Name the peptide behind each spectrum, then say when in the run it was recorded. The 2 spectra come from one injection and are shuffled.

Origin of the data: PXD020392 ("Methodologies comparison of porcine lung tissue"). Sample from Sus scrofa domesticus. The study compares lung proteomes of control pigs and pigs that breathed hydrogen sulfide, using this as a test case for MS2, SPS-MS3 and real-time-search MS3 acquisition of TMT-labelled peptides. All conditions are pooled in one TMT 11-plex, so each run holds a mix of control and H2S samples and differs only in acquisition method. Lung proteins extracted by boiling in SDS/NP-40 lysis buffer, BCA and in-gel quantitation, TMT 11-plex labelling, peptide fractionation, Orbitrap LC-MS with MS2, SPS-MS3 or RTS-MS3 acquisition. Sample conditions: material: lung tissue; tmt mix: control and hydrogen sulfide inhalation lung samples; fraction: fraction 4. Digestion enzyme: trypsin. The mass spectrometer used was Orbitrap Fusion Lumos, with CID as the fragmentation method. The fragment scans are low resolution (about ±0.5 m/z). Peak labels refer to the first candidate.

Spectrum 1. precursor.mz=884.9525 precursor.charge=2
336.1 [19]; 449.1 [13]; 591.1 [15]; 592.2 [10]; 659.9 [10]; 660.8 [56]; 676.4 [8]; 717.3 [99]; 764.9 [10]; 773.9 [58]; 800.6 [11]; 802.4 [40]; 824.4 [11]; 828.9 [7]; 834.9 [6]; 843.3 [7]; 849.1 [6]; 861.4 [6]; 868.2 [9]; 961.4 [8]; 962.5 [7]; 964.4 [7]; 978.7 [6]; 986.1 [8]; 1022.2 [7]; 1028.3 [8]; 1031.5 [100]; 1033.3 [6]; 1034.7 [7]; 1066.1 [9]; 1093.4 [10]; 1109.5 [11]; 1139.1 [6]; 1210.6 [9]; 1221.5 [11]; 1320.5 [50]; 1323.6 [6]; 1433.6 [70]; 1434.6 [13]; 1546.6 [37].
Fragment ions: y3 +LGM(ox) at 336.1, y4 +I at 449.1, y6 +QV at 676.4, y11 at 1210.6, y12 +L at 1323.6, b7 at 964.4, b8 +E at 1093.4, b9 +Q at 1221.5, b10 +V at 1320.5, b11 +I at 1433.6, b12 +L at 1546.6, b11 iso1 at 1434.6
Interpretation: (tmt)-SELSGNFEQVILGM(ox) - confident, 99%
RT (min): 85.2

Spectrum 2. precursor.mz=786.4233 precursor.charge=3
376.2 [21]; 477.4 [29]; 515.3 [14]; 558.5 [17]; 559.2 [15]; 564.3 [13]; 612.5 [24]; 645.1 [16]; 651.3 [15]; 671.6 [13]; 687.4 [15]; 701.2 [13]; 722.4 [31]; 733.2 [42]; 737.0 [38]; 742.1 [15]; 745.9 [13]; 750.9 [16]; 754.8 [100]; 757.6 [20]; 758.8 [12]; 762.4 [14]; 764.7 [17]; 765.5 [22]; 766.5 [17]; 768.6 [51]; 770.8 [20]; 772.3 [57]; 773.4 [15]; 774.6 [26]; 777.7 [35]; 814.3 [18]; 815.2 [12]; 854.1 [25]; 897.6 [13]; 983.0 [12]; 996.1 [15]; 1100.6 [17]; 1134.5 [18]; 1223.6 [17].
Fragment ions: y1 +K(tmt) at 376.2, y2 +T at 477.4, y3 +S at 564.3, y4 +S at 651.3, y5 +Y at 814.3, y10 at 1223.6, y10(2+) at 612.5, b8 at 1134.5, b10(2+) +PG at 645.1, b11(2+) +L at 701.2, b12(2+) +A at 737.0, b13(2+) +A at 772.3, b14(2+) +Y at 854.1, b15(2+) +S at 897.6
Interpretation: (tmt)-SMVSHVTYPGLAAYSSTK(tmt) - confident, 99%
RT (min): 53.5